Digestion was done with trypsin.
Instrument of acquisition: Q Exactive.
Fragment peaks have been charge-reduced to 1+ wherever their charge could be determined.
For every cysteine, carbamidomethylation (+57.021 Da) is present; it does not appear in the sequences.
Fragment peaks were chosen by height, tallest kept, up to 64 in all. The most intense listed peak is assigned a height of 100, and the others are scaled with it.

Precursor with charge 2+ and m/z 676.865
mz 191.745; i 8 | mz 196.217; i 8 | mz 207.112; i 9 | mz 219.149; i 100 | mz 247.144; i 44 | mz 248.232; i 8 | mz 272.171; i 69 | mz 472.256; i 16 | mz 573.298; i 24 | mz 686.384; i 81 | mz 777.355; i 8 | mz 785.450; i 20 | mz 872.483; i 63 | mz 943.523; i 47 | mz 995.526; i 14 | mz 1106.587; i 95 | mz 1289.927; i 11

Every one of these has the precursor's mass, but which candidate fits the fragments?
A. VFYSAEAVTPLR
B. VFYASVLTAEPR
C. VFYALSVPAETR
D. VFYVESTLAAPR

Candidate B.

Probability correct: 99%
Ion assignments: {"a_2": 219.149, "b_2": 247.144, "y_2": 272.171, "y_4": 472.256, "y_5": 573.298, "y_6": 686.384, "y_7": 785.450, "y_8": 872.483, "y_9": 943.523, "y_10": 1106.587}